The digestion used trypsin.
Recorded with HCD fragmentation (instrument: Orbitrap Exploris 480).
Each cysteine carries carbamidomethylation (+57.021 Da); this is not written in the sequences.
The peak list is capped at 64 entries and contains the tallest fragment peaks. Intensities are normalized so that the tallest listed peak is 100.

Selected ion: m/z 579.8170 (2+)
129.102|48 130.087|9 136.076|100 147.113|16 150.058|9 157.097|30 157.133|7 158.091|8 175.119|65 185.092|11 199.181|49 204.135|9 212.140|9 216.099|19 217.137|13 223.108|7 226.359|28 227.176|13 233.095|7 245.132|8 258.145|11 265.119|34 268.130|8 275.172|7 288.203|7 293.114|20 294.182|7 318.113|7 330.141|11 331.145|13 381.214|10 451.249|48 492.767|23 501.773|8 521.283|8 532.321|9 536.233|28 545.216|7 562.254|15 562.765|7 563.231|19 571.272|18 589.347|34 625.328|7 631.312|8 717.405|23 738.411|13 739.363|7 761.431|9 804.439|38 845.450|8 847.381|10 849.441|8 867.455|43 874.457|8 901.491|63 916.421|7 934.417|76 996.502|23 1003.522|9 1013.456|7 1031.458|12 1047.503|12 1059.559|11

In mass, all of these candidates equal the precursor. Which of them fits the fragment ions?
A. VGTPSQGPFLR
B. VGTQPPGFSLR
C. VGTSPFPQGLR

A, peptide VGTPSQGPFLR. Counting the matched b and y ions gives 12 for A, 8 for B and 9 for C.

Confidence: 0.99
Peak annotations:
| m/z | ion |
|---|---|
| 175.119 | y1 |
| 901.491 | y8 |
| 129.102 | a2 |
| 451.249 | y8 2+ |
| 804.439 | y7 |
| 589.347 | y5 |
| 157.097 | b2 |
| 492.767 | y9-H2O 2+ |
| 717.405 | y6 |
| 1059.559 | y10 |
| 258.145 | b3 |
| 532.321 | y4 |
| 158.091 | y1-NH3 |
| 521.283 | y10-H2O 2+ |
| 501.773 | y9 2+ |
| 288.203 | y2 |